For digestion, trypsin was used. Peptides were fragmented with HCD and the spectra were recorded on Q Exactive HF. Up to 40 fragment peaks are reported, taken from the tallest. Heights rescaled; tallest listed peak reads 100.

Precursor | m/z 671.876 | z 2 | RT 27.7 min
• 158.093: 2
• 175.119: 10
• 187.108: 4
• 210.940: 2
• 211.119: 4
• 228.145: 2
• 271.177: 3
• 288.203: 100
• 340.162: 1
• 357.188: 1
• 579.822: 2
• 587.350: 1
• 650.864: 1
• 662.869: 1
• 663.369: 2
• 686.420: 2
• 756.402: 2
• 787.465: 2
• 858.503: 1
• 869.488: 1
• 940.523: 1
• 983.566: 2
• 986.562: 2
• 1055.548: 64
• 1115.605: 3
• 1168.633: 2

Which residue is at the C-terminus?
The residue is arginine (R).

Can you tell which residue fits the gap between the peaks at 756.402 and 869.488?
The distance between the peaks is 113.086, which fits the residue mass of leucine or isoleucine (L/I), 113.084.

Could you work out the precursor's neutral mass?
1341.737 Da, calculated as (m/z − 1.00728) × 2.

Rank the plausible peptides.
1. AREQATVIADIR (near certain)

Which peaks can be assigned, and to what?
| m/z | ion |
|---|---|
| 158.093 | y1-NH3 |
| 175.119 | y1 |
| 211.119 | b2-NH3 |
| 228.145 | b2 |
| 271.177 | y2-NH3 |
| 288.203 | y2 |
| 340.162 | b3-NH3 |
| 357.188 | b3 |
| 587.350 | y5 |
| 662.869 | precursor-H2O²⁺ |
| 663.369 | precursor-H2O²⁺ isotope |
| 686.420 | y6 |
| 756.402 | b7 |
| 787.465 | y7 |
| 858.503 | y8 |
| 869.488 | b8 |
| 940.523 | b9 |
| 986.562 | y9 |
| 1055.548 | b10 |
| 1115.605 | y10 |
| 1168.633 | b11 |

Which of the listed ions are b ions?
b2, b3, b7, b8, b9, b10 and b11.

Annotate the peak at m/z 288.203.
You are looking at y2 at m/z 288.203, which corresponds to the last 2 residues (IR), charge 1+.